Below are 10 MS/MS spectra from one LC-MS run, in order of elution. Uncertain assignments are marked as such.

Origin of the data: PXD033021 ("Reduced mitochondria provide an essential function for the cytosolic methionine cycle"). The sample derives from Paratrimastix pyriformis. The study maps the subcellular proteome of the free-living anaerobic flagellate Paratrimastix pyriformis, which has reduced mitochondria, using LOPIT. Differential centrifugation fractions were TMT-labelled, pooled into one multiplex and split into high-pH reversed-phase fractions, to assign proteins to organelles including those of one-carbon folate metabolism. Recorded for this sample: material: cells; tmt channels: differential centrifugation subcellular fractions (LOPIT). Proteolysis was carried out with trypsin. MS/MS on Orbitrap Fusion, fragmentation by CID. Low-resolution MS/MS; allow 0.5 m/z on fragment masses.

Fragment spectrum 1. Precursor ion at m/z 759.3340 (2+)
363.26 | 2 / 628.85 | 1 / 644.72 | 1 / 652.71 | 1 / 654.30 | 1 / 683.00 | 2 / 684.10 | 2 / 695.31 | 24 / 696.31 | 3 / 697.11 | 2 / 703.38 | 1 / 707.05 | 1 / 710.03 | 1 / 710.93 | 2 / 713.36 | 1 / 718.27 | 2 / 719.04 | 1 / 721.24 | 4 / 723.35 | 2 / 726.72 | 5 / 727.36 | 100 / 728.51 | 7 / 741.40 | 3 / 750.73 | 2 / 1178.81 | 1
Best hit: [TMT6plex]-M[Oxidation]M[Oxidation]AAEC[Carbamidomethyl]AESTR [tentative]
Fragment assignments: y6 at 723.35

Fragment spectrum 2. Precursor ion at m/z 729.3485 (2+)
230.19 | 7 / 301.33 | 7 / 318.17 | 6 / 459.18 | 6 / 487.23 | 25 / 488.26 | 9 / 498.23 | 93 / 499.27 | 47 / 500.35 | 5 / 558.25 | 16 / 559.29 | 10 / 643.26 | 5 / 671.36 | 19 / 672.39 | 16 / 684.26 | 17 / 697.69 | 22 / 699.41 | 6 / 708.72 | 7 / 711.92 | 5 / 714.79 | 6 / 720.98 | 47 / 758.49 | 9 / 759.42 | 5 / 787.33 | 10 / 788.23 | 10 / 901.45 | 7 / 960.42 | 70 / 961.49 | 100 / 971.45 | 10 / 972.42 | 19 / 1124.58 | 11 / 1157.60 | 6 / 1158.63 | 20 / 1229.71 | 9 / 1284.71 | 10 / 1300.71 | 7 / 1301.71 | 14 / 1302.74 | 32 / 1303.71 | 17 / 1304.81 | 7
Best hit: [TMT6plex]-AGEAISSDYC[Carbamidomethyl]R [confident]
PTMs: a TMT 6/10/11-plex tag on the N-terminus and carbamidomethylation on C10; Precursor mass error: +0.4 ppm; Species: Paratrimastix pyriformis
Fragment assignments: y3 at 498.23, b8 at 960.42, b3 at 487.23, b5 at 671.36, b4 at 558.25, y8 at 971.45, y6 at 787.33, b6 at 758.49, b3 M+1 at 488.26, b1 at 301.33, y2-NH3 at 318.17, a3 at 459.18, y10 at 1157.60, b6 M+1 at 759.42

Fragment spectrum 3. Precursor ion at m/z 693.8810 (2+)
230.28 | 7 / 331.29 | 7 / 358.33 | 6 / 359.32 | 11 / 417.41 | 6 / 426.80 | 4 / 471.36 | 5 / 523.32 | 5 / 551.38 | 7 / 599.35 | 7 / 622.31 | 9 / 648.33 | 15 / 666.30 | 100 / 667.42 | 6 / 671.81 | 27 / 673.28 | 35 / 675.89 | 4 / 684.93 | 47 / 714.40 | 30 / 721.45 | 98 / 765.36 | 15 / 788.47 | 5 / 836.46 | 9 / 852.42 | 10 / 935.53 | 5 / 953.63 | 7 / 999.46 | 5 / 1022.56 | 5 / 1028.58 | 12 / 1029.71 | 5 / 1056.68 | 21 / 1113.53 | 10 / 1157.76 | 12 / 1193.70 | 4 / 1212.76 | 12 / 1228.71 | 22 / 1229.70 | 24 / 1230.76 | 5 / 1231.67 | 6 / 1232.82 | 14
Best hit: [TMT6plex]-QIQDQADALR [confident]
PTMs: a TMT 6/10/11-plex tag on the N-terminus; Precursor mass error: +0.6 ppm; Species: Paratrimastix pyriformis
Fragment assignments: precursor-H2O++ at 684.93, y6 at 673.28, b4 at 714.40, b7 at 1028.58, b9 at 1212.76, y3 at 359.32, b3 at 599.35, b1 at 358.33, b2 at 471.36, y7 at 788.47

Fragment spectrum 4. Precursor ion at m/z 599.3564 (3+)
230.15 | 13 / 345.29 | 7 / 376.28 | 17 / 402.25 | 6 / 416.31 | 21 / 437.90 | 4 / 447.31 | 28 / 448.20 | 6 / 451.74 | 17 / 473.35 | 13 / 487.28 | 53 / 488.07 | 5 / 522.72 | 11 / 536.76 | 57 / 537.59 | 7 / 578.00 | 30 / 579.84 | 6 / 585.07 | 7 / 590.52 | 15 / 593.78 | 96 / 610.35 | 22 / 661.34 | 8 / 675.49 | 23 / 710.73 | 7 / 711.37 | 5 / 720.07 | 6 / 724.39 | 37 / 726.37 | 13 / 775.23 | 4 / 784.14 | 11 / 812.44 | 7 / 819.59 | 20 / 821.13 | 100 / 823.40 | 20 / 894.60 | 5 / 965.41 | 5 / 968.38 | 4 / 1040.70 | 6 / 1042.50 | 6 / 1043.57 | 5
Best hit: [TMT6plex]-DK[TMT6plex]EAAVNYAK[TMT6plex] [confident]
PTMs: a TMT 6/10/11-plex tag on the N-terminus, a TMT 6/10/11-plex tag on K2 and a TMT 6/10/11-plex tag on K10; Precursor mass error: +1.4 ppm; Species: Paratrimastix pyriformis
Fragment assignments: b6++ at 536.76, b5++ at 487.28, y4 at 724.39, y2 at 447.31, b8++ at 675.49, y3 at 610.35, b3++ at 416.31, y5 at 823.40, y1 at 376.28, b4++ at 451.74, y9++ at 726.37, b1 at 345.29, y2 M+1 at 448.20, y6 at 894.60, b9++ at 711.37, y7 at 965.41

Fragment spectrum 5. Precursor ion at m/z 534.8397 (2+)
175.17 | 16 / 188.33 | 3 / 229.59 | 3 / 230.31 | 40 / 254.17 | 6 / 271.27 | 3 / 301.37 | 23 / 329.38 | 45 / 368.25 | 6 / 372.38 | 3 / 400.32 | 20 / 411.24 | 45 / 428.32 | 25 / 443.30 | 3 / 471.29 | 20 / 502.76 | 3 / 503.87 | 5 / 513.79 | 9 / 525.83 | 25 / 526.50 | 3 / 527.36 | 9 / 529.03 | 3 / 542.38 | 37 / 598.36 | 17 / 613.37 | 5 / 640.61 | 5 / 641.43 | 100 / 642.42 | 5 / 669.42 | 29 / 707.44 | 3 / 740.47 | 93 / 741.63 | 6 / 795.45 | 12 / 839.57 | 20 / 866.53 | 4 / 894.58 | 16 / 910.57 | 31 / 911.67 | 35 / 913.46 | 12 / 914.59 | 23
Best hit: [TMT6plex]-VAAAVPGVR [confident]
PTMs: a TMT 6/10/11-plex tag on the N-terminus; Precursor mass error: -0.5 ppm; Species: Paratrimastix pyriformis
Fragment assignments: b5 at 641.43, y8 at 740.47, b1 at 329.38, y4-NH3 at 411.24, b4 at 542.38, y7 at 669.42, y4 at 428.32, precursor-H2O++ at 525.83, a1 at 301.37, b2 at 400.32, b3 at 471.29, y6 at 598.36, b8 at 894.58, y1 at 175.17, b7 at 795.45, y5 at 527.36, y8 M+1 at 741.63, b5 M+1 at 642.42, a5 at 613.37, a8 at 866.53, a2 at 372.38, a3 at 443.30

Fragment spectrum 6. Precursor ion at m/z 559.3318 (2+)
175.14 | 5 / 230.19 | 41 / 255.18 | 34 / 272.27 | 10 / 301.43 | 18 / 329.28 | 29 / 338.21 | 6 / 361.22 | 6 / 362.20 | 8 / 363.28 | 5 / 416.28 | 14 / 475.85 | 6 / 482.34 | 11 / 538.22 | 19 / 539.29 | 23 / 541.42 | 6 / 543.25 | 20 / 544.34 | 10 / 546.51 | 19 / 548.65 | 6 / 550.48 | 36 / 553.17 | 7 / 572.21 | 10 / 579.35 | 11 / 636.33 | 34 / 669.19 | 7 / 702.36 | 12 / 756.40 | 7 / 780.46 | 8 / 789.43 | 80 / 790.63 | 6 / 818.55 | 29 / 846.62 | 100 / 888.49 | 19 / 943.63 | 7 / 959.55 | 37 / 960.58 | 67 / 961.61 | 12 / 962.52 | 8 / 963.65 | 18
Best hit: [TMT6plex]-VSYGPLPR [confident]
PTMs: a TMT 6/10/11-plex tag on the N-terminus; Precursor mass error: -0.3 ppm; Species: Paratrimastix pyriformis
Fragment assignments: b6 at 846.62, y7 at 789.43, precursor-H2O++ at 550.48, y2-NH3 at 255.18, b4 at 636.33, a6 at 818.55, b1 at 329.28, y5 at 539.29, b2 at 416.28, y6 at 702.36, b3 at 579.35, y4 at 482.34, y2 at 272.27, b7 at 943.63, y7 M+1 at 790.63, y1 at 175.14

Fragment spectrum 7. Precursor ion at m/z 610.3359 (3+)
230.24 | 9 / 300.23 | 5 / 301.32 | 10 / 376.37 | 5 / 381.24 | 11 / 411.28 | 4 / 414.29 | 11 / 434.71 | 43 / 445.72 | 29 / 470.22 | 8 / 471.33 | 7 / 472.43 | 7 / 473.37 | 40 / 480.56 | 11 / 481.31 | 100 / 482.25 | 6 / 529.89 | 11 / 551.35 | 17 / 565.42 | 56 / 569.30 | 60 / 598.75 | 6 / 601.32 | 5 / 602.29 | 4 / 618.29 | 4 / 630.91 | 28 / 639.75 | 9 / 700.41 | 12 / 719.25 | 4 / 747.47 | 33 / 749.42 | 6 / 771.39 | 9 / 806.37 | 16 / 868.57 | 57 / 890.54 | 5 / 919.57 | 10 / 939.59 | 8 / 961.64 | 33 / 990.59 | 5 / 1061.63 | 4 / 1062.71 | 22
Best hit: [TMT6plex]-LHAPLEAPAMPAPER [confident]
PTMs: a TMT 6/10/11-plex tag on the N-terminus; Precursor mass error: -0.5 ppm; Species: Paratrimastix pyriformis
Fragment assignments: b7++ at 481.31, y5 at 569.30, y8 at 868.57, b9++ at 565.42, y8++ at 434.71, b7 at 961.64, b6++ at 445.72, b10++ or y12-H2O++ at 630.91, b3 or y5-H2O at 551.35, y6 at 700.41, b8++ at 529.89, b5++ at 381.24, b2 at 480.56, y7 at 771.39, y12++ at 639.75, y9 at 939.59, y9++ at 470.22, b6 at 890.54

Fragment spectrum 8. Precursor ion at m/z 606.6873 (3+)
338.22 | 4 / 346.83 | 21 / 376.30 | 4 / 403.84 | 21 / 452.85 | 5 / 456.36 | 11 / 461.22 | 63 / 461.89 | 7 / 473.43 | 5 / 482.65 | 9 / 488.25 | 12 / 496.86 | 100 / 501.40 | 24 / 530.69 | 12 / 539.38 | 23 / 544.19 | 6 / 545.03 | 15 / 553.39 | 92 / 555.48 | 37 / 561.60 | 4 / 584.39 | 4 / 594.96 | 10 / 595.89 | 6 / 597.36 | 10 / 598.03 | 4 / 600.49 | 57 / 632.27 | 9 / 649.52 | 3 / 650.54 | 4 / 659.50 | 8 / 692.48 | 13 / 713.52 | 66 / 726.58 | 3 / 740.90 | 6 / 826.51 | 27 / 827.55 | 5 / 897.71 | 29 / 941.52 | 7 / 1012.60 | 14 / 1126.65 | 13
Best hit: [TMT6plex]-LLVHNDALLVYYR [confident]
PTMs: a TMT 6/10/11-plex tag on the N-terminus; Precursor mass error: -0.1 ppm
Fragment assignments: b7++ at 496.86, b8++ at 553.39, y5 at 713.52, b6++ at 461.22, y4 at 600.49, b3 at 555.48, y7 at 897.71, y6 at 826.51, y3 at 501.40, b5++ at 403.84, b4++ at 346.83, y8 at 1012.60, b4 at 692.48, y9 at 1126.65, b2 at 456.36, y10++ at 632.27, b10++ at 659.50, b11++ at 740.90, y6 M+1 at 827.55, y2 at 338.22, b10-H2O++ at 650.54

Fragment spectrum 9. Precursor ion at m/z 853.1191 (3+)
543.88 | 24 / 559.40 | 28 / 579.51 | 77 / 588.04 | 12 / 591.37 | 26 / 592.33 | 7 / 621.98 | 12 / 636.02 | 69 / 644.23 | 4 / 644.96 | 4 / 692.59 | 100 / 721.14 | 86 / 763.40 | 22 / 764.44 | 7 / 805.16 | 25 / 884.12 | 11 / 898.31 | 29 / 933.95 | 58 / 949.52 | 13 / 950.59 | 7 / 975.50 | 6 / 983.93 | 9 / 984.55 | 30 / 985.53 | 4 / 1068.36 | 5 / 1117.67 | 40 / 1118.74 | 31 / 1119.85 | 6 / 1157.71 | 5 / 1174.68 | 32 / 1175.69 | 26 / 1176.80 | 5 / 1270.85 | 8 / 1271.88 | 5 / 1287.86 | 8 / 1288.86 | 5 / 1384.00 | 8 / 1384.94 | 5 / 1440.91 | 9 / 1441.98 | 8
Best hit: [TMT6plex]-HYLEQADAILGPAWATPATFR [confident]
PTMs: a TMT 6/10/11-plex tag on the N-terminus; Precursor mass error: +1.0 ppm; Species: Paratrimastix pyriformis
Fragment assignments: y6 or b10++ at 692.59, b11++ at 721.14, b8++ at 579.51, b9++ at 636.02, b15++ at 933.95, y10 at 1117.67, y11 at 1174.68, b14++ at 898.31, y10++ at 559.40, y5 at 591.37, y11 M+1 at 1175.69, b13++ at 805.16, b7++ at 543.88, y7 at 763.40, y8 at 949.52, y11++ at 588.04, b16++ at 983.93, b11 at 1440.91, b9 at 1270.85, b11 M+1 at 1441.98, y12 at 1287.86, b10 at 1384.00, y8 M+1 at 950.59, y7 M+1 at 764.44, y5 M+1 at 592.33, b9 M+1 at 1271.88, b10 M+1 at 1384.94, b18++ at 1068.36, b8 at 1157.71, y12 M+1 at 1288.86

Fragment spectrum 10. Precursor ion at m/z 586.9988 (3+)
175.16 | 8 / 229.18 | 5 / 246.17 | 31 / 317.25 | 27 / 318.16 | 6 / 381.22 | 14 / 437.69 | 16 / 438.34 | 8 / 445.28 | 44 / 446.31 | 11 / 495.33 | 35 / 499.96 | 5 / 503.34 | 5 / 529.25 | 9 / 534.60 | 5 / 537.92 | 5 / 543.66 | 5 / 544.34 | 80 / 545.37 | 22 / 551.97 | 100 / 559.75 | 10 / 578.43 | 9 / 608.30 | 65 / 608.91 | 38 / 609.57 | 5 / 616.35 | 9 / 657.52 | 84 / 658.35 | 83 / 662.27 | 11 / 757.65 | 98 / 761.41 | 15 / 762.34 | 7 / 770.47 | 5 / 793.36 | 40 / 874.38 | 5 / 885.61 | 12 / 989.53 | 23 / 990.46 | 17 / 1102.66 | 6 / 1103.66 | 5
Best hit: [TMT6plex]-SSEEVLDILVQAAR [confident]
PTMs: a TMT 6/10/11-plex tag on the N-terminus; Precursor mass error: +1.1 ppm; Species: Paratrimastix pyriformis
Fragment assignments: b8++ at 551.97, b12++ at 757.65, y6 at 657.52, y5 at 544.34, b9++ at 608.30, y4 at 445.28, b13++ at 793.36, b7++ at 495.33, y2 at 246.17, y3 or b1 at 317.25, b7 at 989.53, y5 M+1 at 545.37, b7 M+1 at 990.46, b6++ at 437.69, b5 at 761.41, b5++ at 381.22, y8 at 885.61, b4 at 662.27, y4 M+1 at 446.31, y1 at 175.16, b5 M+1 at 762.34, b8 at 1102.66, b6 at 874.38, y2-NH3 at 229.18, y9++ at 499.96, b8 M+1 at 1103.66, y7 at 770.47